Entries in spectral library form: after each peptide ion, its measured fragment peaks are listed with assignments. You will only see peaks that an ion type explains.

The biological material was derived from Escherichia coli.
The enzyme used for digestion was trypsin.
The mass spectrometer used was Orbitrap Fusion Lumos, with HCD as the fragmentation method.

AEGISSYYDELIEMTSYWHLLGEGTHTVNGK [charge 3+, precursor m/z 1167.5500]
(173.093, 10) (a2); (201.088, 21) (b2); (258.109, 47) (b3); (343.199, 51) (a4); (371.194, 17) (b4); (458.227, 13) (b5); (518.296, 11) (y5); (690.310, 9) (b7-H2O)
(774.904, 9) (y14(2+)); (813.425, 10) (y8); (950.475, 10) (y17(2+)); (999.489, 20) (y10); (1015.994, 14) (y18(2+)); (1080.517, 34) (y19(2+)); (1100.865, 10) (y29(3+)); (1112.574, 17) (y11)
(1137.058, 27) (y20(2+)); (1161.553, 30) (precursor-H2O(3+)); (1193.600, 22) (y21(2+)); (1225.658, 11) (y12); (1258.122, 16) (y22(2+)); (1258.626, 33) (y22(2+) 13C); (1315.635, 33) (y23(2+)); (1362.718, 9) (y13)
(1397.169, 46) (y24(2+)); (1397.670, 89) (y24(2+) 13C); (1478.700, 33) (y25(2+)); (1522.216, 54) (y26(2+)); (1557.224, 17) (y27-NH3(2+)); (1565.733, 100) (y27(2+)); (1650.787, 22) (y29(2+))
Estimated confidence: 0.99